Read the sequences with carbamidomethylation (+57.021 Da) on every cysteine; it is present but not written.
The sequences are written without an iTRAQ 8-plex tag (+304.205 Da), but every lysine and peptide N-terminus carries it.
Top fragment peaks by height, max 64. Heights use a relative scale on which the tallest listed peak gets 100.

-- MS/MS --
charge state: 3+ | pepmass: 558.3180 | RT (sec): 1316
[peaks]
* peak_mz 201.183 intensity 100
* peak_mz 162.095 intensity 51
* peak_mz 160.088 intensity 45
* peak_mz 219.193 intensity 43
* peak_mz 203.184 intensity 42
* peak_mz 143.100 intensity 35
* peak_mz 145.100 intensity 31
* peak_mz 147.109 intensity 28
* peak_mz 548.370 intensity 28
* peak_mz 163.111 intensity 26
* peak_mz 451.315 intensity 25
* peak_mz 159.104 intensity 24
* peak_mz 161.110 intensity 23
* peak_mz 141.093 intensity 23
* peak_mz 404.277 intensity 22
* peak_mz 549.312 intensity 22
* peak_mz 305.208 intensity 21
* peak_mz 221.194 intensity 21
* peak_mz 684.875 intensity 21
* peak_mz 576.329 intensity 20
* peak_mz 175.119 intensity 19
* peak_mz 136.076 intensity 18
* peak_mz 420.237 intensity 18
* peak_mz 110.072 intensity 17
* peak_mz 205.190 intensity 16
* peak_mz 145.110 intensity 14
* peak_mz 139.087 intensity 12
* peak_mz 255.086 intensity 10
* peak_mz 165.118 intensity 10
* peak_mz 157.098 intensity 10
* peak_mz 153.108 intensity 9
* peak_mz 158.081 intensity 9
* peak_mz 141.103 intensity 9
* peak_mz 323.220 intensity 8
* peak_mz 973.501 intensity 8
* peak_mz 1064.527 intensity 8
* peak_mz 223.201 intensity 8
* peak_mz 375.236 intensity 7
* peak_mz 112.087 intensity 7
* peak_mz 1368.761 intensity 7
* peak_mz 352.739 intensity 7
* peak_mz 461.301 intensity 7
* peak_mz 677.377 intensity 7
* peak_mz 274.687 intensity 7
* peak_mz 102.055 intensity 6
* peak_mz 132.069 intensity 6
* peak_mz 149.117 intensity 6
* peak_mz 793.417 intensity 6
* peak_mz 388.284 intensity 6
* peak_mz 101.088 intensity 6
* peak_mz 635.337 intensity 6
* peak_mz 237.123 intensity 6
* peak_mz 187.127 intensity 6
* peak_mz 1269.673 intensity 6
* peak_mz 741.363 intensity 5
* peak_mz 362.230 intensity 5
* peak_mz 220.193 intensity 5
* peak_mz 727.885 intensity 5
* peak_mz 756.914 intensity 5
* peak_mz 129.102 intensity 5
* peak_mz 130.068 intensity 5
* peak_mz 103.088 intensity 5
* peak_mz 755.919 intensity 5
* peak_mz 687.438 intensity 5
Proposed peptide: VGDTYERPK
Conf.: 99%
Molecular formula: C60[13C]14H121N19[15N]2O22
Explained intensity: 19%
Cleavages seen: 7 of 8
Observed mass: 1671.932 Da
Marked peaks:
- imm. E, 102.055
- imm. R-NH3, 112.087
- imm. Y, 136.076
- y(2)++, 274.687
- y(3)++, 352.739
- b(1)+, 404.277
- y(1)+, 451.315
- b(2)+, 461.301
- y(2)+, 548.370
- y(6)++, 549.312
- b(3)+, 576.329
- y(8)++, 635.337
- b(4)+, 677.377
- y(3)-NH3+, 687.438
- y(8)+, 1269.673

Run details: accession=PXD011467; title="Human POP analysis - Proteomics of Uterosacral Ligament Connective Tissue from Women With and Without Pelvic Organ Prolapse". The biological source of the sample is Homo sapiens. Conditions of this sample: material: uterosacral ligament connective tissue. Digestion protease: trypsin. The experiment used Q Exactive as its mass spectrometer.